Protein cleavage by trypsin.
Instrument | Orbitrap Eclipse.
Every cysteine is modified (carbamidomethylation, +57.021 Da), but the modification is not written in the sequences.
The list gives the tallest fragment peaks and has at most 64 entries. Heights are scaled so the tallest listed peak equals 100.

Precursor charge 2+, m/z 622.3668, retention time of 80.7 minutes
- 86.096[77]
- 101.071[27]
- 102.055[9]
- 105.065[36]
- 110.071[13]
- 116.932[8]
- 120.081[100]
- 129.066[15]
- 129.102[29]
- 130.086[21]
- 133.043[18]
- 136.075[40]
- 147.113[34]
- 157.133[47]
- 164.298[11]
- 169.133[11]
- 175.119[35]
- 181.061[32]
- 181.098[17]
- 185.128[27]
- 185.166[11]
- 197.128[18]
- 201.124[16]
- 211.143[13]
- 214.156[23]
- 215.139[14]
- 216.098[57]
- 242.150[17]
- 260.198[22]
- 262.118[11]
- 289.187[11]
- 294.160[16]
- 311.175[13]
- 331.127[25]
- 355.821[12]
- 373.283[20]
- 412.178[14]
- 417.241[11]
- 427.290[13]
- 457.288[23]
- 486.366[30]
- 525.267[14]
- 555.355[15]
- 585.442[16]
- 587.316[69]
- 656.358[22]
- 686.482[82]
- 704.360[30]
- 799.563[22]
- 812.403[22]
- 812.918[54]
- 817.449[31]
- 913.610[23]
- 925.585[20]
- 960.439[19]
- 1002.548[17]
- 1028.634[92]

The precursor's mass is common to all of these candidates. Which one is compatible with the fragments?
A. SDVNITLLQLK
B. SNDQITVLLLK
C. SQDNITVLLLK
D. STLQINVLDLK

C, peptide SQDNITVLLLK. b and y ions matched to peaks: 2 for A, 7 for B, 11 for C and 2 for D.

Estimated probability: 99%
Peak annotations: imm. L/I (86.096) | imm. Q (101.071) | y1-18 (129.102) | y1-17 (130.086) | y1 (147.113) | b2 (216.098) | y2 (260.198) | b3 (331.127) | y3 (373.283) | internal ITVL (427.290) | y4 (486.366) | y5 (585.442) | y6 (686.482) | y7 (799.563) | y8 (913.610) | y9 (1028.634)